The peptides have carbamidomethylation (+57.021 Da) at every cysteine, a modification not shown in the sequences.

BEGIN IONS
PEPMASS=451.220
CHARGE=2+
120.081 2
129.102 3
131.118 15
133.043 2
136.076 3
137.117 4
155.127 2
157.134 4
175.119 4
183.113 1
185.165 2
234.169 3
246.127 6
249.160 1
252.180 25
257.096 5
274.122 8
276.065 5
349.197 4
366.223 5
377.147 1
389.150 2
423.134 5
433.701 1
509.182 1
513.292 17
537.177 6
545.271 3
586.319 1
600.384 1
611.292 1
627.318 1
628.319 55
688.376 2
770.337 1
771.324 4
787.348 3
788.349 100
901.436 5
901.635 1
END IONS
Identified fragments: 788.349 = y6 | 628.319 = y5 | 252.180 = y2 | 513.292 = y4 | 274.122 = b2 | 537.177 = int CDFN | 246.127 = a2 | 366.223 = y3 | 276.065 = int CD | 423.134 = int CDF | 901.436 = parent | 771.324 = y6-NH3 | 349.197 = y3-NH3 | 137.117 = y1-H2O | 234.169 = y2-H2O | 389.150 = b3 | 120.081 = imm(F) | 155.127 = y1 | 133.043 = imm(C(cam)) | 377.147 = int DFN | 611.292 = y5-NH3 | 770.337 = y6-H2O
Candidate peptides:
1. LCDFNPK[Label:13C(6)15N(2)] | 99%
Mods: a heavy SILAC label on K7 | Calculated monoisotopic mass: 900.4255 Da | Matched intensity: 83% | Backbone bonds with an ion: 6 of 6 | Precursor neutral mass: 900.425 Da

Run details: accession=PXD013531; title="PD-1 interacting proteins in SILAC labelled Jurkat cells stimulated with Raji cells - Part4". The sample comes from Homo sapiens. Conditions of this sample: strain: Jurkat T cells with heavy-labelled Raji B cells; material: PD-1-OST affinity-purified complexes from cell lysate; extract: Strep-Tactin affinity purification. Digestion was done with trypsin. The data come from Orbitrap Fusion Lumos. These are deconvoluted peaks, so an ion of higher charge, the precursor included, can appear at its 1+ m/z.